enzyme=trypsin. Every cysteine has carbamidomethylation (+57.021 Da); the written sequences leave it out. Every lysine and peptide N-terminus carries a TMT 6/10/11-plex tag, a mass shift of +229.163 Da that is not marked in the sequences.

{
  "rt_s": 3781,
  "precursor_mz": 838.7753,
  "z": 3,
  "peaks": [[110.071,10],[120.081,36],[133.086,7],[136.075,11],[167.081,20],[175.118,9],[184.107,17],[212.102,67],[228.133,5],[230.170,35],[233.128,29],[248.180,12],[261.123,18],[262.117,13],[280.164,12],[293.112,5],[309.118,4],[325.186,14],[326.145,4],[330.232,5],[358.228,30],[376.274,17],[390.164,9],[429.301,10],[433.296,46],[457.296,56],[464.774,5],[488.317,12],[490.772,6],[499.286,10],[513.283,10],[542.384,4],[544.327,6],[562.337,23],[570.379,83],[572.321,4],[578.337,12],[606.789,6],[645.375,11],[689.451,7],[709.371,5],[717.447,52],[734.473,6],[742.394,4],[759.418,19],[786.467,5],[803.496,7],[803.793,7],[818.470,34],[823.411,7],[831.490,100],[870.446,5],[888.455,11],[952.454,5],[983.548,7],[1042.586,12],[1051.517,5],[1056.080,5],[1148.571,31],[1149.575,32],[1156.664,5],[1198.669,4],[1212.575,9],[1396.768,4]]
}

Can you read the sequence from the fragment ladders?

The precursor, m/z 838.7753 with charge state 3+, has neutral mass 2513.304 Da.

Starting from water plus a proton (19.018), the y series reads from the C-terminus:
y1 376.274: +357.256 = K(+229.16)
y2 433.296: +57.022 = G
y3 562.337: +129.041 = E
y4 709.371: +147.034 = M(+15.99)
y5 823.411: +114.040 = N
y6 952.454: +129.043 = E
y8 1212.575: +260.121 = a gap that could be L/I + M(+15.99), or P + Y
MH+ minus the last y ion: 1301.74 = a gap of unknown composition

b series, read from the N-terminus, beginning at a proton (1.007):
b1 358.228: +357.221 = Q with the terminal +229.16
b2 457.296: +99.068 = V
b3 570.379: +113.083 = L/I
b4 717.447: +147.068 = F
b5 831.490: +114.043 = N
b7 1042.586: +211.096 = a gap that could be N + P

Given the precursor mass, the b ion at 1042.586 and the y ion at 1212.575 break bonds that are 260.16 apart: a gap that could be F + L/I

Together the steps give QVLFN<gap 211.096><gap 260.16><gap 260.121>ENM[Oxidation]EGK, with each open stretch written as its mass. Read L as L or I.

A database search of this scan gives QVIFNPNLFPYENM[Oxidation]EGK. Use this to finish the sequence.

211.096 = PN (calculated 211.096)
260.16 = LF (calculated 260.152)
260.121 = PY (calculated 260.116)
The peptide's calculated mass is 2513.303 Da.

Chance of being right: 99%
Annotated peaks: y(1) at 376.274; y(2) at 433.296; y(3) at 562.337; y(4) at 709.371; y(5) at 823.411; y(6) at 952.454; y(8) at 1212.575; y(8)(2+) at 606.789; b(1) at 358.228; b(2) at 457.296; b(3) at 570.379; b(4) at 717.447; b(5) at 831.490; b(7) at 1042.586; y(3)-18 at 544.327; y(4)-64 at 645.375; y(5)-64 at 759.418; y(6)-64 at 888.455; y(7)-64 at 1051.517; y(8)-64 at 1148.571; a(1) at 330.232; a(2) at 429.301; a(3) at 542.384; a(4) at 689.451; a(5) at 803.496; int. NP-28 at 184.107; int. NP at 212.102; int. NL at 228.133; int. PY-28 at 233.128; int. PY at 261.123; int. FN at 262.117; int. YE at 293.112; int. PNL at 325.186; int. NPN at 326.145; int. PYE at 390.164; Imm-F at 120.081; Imm-Y at 136.075; whole tag at 230.170; y(8)-64 M+1 at 1149.575